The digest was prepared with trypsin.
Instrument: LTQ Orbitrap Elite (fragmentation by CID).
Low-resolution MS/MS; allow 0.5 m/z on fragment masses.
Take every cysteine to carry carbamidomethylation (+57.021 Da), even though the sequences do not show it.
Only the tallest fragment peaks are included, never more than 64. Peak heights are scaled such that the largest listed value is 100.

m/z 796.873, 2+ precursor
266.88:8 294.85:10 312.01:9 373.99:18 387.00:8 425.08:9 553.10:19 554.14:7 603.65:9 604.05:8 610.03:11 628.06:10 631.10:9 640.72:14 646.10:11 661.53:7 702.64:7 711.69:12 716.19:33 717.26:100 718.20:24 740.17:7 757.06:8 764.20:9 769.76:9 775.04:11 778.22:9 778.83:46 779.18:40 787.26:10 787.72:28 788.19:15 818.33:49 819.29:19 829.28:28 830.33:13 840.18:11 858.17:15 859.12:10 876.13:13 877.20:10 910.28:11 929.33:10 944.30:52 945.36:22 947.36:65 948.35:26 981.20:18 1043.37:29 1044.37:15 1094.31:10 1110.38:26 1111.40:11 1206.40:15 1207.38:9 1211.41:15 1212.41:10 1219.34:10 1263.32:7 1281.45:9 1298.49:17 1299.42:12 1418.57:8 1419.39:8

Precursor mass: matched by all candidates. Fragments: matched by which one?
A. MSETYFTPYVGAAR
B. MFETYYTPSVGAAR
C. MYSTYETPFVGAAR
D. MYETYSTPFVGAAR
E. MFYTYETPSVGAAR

Result: C, MYSTYETPFVGAAR. Match counts for b and y ions: 4 for A, 3 for B, 13 for C, 9 for D and 3 for E.

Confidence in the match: 0.99
Ions assigned: 266.88 = a2+, 294.85 = b2+, 373.99 = y4+, 628.06 = b5-H2O+, 646.10 = b5+, 717.26 = y7+, 718.20 = y7+ isotope, 757.06 = b6-H2O+, 775.04 = b6+, 787.72 = prec-H2O++, 818.33 = y8+, 819.29 = y8+ isotope, 858.17 = b7-H2O+, 859.12 = b7-H2O+ isotope, 876.13 = b7+, 929.33 = y9-H2O+, 947.36 = y9+, 948.35 = y9+ isotope, 1110.38 = y10+, 1111.40 = y10+ isotope, 1211.41 = y11+, 1212.41 = y11+ isotope, 1219.34 = b10+, 1281.45 = y12-NH3+, 1298.49 = y12+, 1299.42 = y12+ isotope, 1418.57 = b13+, 1419.39 = b13+ isotope